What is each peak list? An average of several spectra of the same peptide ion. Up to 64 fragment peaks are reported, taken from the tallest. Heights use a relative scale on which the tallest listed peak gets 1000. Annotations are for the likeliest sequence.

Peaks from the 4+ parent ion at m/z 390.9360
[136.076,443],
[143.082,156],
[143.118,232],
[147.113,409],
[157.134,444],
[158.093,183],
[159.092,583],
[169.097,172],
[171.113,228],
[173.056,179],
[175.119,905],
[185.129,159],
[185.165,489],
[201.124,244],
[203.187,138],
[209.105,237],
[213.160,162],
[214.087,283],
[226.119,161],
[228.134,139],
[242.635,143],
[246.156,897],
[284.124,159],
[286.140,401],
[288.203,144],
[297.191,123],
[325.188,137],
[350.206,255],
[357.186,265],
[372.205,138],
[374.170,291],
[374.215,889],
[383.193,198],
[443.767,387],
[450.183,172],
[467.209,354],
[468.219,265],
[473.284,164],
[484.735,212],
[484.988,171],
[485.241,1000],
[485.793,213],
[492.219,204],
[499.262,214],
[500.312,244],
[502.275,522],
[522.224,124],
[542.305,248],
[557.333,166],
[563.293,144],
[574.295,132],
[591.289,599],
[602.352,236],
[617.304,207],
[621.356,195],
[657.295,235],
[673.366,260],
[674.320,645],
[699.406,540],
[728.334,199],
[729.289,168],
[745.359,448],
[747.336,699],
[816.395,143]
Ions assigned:
ion	m/z
y_1 +R	175.119
y_2 +A	246.156
y_3 +Q	374.215
y_4 +Q	502.275
y_5 +D	617.304
y_6 +G	674.320
b_2 +IG	171.113
b_3 +D	286.140
y_1-NH3	158.093
y_3-NH3	357.186
y_6-NH3	657.295
y_7-NH3	728.334
a_2	143.118
internal-AA	143.082
internal-GD	173.056
W immonium	159.092
First choice: IGDLC[+57.0215]WAAGDQQAR (99%)
Modified residues: carbamidomethylation on C5
Calculated monoisotopic mass: 1559.7151 Da
Intensity explained: 34%
Backbone bonds with an ion: 8 of 13
Order not shown by the fragments: I1-G2, L4-A8

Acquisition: The sample under study is from Escherichia coli. Fragmentation mode: HCD.